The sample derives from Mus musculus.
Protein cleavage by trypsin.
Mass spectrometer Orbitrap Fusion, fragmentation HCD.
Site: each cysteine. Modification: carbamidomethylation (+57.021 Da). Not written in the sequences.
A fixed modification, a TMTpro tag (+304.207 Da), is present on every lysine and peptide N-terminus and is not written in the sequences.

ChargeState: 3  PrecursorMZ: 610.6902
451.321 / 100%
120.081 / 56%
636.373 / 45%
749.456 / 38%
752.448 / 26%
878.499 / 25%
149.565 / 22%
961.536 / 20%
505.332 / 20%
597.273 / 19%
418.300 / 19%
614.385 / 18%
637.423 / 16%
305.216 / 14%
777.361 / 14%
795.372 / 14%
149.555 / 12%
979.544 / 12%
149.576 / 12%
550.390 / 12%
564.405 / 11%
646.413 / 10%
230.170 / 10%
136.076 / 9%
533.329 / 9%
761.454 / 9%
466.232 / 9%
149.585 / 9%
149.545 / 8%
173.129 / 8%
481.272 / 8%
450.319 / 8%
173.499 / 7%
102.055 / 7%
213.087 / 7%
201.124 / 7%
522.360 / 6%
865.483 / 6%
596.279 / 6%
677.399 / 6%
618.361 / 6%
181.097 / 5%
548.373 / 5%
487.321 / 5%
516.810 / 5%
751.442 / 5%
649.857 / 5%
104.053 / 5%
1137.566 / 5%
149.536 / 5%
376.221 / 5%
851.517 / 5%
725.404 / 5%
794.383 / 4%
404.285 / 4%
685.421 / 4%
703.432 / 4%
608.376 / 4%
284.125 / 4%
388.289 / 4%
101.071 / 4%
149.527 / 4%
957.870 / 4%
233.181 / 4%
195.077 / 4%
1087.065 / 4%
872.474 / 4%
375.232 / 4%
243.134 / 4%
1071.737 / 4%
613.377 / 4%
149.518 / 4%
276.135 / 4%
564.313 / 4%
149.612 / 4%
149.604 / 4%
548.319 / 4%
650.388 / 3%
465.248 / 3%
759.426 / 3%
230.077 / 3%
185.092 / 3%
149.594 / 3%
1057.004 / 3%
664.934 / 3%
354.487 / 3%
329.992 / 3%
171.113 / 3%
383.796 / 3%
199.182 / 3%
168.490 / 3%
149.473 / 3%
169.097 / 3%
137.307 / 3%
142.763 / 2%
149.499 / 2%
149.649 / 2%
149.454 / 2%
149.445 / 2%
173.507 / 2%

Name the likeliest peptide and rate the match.
LSMLETVDSVK
Probability: 99%

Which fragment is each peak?
451.321 [y1]; 636.373 [b3]; 749.456 [b4]; 752.448 [y4]; 878.499 [b5]; 961.536 [b6-H2O]; 505.332 [b2]; 418.300 [b1]; 637.423 [y3]; 305.216 [tag ion]; 979.544 [b6]; 550.390 [y2]; 102.055 [imm E]; 618.361 [b3-H2O]; 487.321 [b2-H2O]; 104.053 [imm M]; 851.517 [y5]; 608.376 [a3]